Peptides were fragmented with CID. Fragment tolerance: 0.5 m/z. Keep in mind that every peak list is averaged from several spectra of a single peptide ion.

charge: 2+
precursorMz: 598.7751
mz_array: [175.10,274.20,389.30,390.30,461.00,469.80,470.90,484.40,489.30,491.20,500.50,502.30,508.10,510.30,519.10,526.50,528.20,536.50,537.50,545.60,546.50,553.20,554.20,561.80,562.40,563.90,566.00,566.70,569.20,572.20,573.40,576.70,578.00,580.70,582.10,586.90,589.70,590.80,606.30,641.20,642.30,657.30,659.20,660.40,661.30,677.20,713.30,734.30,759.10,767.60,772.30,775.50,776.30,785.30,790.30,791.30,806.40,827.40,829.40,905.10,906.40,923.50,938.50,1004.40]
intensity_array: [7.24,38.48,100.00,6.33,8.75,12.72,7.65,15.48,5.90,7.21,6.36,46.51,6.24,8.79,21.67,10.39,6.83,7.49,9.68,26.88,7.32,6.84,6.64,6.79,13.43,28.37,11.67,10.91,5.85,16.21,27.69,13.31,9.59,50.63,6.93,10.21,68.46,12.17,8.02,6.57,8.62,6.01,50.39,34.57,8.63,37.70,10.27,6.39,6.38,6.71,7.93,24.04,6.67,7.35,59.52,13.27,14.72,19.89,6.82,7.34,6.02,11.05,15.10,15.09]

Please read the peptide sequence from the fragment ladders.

At charge 2+, a precursor m/z of 598.7751 gives a neutral mass of 1195.536 Da.

y ladder from the C-terminus, baseline water + proton = 19.018:
y1 175.10: +156.08 = R
y2 274.20: +99.10 = V
y3 389.30: +115.10 = D
y4 502.30: +113.00 = L/I
y5 573.40: +71.10 = A
y6 660.40: +87.00 = S
y7 775.50: +115.10 = D
y8 938.50: +163.00 = Y
The last y ion falls 258.04 short of MH+, which corresponds to possibly E + E

Sequence with mass gaps: [258.04 Da]YDSALDVR. Leu and Ile weigh the same, so both are written L.

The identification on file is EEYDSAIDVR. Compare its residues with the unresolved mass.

258.04 Da is EE, whose residues add up to 258.085.
Its calculated mass is 1195.536 Da, and the precursor gives 1195.536.

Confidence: near certain, 99%
Peak annotations: y1 = 175.10; y2 = 274.20; y3 = 389.30; y3 iso1 = 390.30; y8^2 = 469.80; y4-18 = 484.40; y4 = 502.30; y5 = 573.40; precursor-18^2 = 589.70; b5-18 = 606.30; y6 = 660.40; y6 iso1 = 661.30; b6-18 = 677.20; y7 = 775.50; b7-18 = 790.30; b7-18 iso1 = 791.30; b8-17 = 906.40; b8 = 923.50; y8 = 938.50; b9-18 = 1004.40